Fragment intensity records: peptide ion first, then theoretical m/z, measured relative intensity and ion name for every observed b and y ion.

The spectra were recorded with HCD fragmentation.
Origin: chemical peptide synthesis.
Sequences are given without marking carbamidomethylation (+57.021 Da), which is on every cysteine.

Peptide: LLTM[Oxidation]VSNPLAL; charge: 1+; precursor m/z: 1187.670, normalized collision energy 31
413.276 100 y4
475.258 54 b4
574.327 60 b5
661.359 39 b6
775.402 57 b7
872.455 28 b8
985.539 15 b9
1056.576 13 b10

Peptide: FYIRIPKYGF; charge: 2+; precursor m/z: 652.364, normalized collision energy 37
166.086 45 y1
223.108 36 y2
311.139 33 b2
347.208 3 b5++
386.171 15 y3
395.734 2 b6++
424.223 6 b3
459.782 2 b7++
514.266 7 y4
541.313 36 b8++
569.824 19 b9++
578.829 10 y9++
580.324 97 b4
611.319 20 y5
693.408 40 b5
724.403 3 y6
790.461 3 b6
880.504 12 y7
918.556 100 b7
993.588 30 y8
1081.619 5 b8
1138.641 3 b9
1156.651 18 y9

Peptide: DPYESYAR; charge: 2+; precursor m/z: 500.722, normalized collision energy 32
175.119 13 y1
213.087 33 b2
246.156 7 y2
376.150 14 b3
394.682 2 y6++
409.219 14 y3
443.209 35 y7++
496.251 90 y4
505.193 5 b4
625.294 100 y5
788.357 84 y6
885.410 3 y7

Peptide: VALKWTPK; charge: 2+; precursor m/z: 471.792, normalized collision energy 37
147.113 23 y1
171.113 50 b2
244.166 100 y2
284.197 3 b3
330.197 15 y5++
345.213 35 y3
386.739 14 y6++
412.292 2 b4
422.258 21 y7++
531.293 37 y4
598.371 6 b5
659.388 48 y5
699.419 11 b6
772.472 29 y6
843.509 23 y7

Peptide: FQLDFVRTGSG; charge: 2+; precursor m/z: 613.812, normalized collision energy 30
163.071 3 y2
276.134 74 b2
321.140 1 y4
389.218 6 b3
477.242 14 y5
504.245 3 b4
576.310 16 y6
723.378 25 y7
838.405 55 y8
906.483 1 b7
951.489 100 y9
1079.548 3 y10

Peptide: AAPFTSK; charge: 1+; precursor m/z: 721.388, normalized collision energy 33
147.113 8 y1
234.145 12 y2
240.134 9 b3
335.193 41 y3
387.203 4 b4
482.261 10 y4
488.250 4 b5
575.282 3 b6
579.314 100 y5
650.351 7 y6

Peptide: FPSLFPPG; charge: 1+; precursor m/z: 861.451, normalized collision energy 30
173.092 16 y2
245.128 7 b2
270.145 100 y3
332.160 7 b3
445.245 21 b4
592.313 12 b5
689.366 2 b6

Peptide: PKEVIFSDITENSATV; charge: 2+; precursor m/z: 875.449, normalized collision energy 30
118.086 8 y1
219.134 100 y2
226.155 36 b2
290.171 7 y3
355.198 32 b3
377.203 4 y4
454.266 49 b4
458.742 5 b8++
491.246 5 y5
565.808 6 b10++
567.350 68 b5
620.289 5 y6
630.330 7 b11++
687.351 21 b12++
714.419 42 b6
721.336 6 y7
730.867 27 b13++
766.386 7 b14++
801.451 20 b7
816.909 13 b15++
834.420 3 y8
916.477 32 b8
1029.562 44 b9
1130.609 23 b10
1259.652 23 b11
1373.695 12 b12
1460.727 10 b13
1531.764 17 b14

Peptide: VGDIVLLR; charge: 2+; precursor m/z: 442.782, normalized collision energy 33
157.097 12 b2
175.119 12 y1
272.124 31 b3
288.203 5 y2
385.208 7 b4
401.287 23 y3
500.355 54 y4
613.440 32 y5
728.466 36 y6
785.488 100 y7